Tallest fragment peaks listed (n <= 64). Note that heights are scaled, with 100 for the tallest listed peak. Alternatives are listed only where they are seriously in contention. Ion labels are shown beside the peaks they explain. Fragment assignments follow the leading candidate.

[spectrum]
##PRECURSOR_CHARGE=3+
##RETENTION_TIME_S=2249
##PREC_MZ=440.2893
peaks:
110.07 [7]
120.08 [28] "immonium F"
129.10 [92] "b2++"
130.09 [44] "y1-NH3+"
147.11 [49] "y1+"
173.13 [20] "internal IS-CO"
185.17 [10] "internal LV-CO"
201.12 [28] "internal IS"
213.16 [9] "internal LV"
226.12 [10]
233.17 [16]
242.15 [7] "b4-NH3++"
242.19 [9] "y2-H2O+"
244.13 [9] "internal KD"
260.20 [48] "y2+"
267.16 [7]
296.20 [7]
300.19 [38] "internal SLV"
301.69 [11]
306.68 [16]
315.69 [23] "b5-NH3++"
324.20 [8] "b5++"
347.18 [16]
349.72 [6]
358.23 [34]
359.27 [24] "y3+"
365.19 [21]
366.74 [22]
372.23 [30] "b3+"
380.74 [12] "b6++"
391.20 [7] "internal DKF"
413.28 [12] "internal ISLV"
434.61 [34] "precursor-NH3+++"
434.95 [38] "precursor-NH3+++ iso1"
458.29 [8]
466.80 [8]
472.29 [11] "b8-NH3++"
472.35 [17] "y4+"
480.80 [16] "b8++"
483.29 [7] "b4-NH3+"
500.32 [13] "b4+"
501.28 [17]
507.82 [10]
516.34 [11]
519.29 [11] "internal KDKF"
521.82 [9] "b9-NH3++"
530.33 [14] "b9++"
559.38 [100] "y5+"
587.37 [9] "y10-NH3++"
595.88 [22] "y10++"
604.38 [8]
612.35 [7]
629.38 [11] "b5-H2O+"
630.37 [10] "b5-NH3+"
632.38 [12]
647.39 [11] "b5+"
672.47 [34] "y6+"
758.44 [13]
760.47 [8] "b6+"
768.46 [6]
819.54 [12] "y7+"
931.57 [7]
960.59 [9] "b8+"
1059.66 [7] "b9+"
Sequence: KKDKFISLVLK
Confidence: very high
Modifications: none; Monoisotopic mass: 1317.8384 Da; Source protein: Serine/threonine-protein phosphatase 6 regulatory subunit 2 (PPP6R2, O75170); Residues whose order the peaks leave open: none

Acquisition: Sample origin: Homo sapiens. The sample was digested using trypsin. For these spectra the fragmentation method was HCD.